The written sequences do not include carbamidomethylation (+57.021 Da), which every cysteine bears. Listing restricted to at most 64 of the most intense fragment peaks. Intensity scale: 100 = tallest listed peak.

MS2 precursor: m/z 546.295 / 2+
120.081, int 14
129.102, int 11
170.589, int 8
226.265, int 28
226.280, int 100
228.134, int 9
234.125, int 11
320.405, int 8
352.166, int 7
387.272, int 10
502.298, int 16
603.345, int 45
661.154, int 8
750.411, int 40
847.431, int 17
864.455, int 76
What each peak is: imm F = 120.08 | b3 = 228.13 | y3 = 387.27 | y4 = 502.30 | y5 = 603.35 | y6 = 750.41 | y7-NH3 = 847.43 | y7 = 864.46
Proposed sequence: AGVNFTDVIR
Chance of being right: 99%
Formula: C48H78N14O15
Theoretical neutral mass: 1090.5771 Da
Bond coverage: 5 of 9
Source protein: Chloroplast RNase J variant 1 (RNJ1, B2YFW5)
Protein positions: 522-531
Species: Chlamydomonas reinhardtii
Measured neutral mass: 1090.575 Da
Residues whose order the peaks leave open: A1-V3, V8-R10

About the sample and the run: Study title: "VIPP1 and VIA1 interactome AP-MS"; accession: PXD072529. The study covers Synechocystis sp. PCC 6803 and Chlamydomonas reinhardtii. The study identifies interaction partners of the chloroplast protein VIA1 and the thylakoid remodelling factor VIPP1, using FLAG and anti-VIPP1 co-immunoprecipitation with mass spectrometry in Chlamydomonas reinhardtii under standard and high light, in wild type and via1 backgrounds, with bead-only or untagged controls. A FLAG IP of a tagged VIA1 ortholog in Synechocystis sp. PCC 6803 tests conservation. Sample details: extract: co-immunoprecipitation eluate, in-gel trypsin digest. The peptides result from digestion with trypsin. Fragmentation | HCD.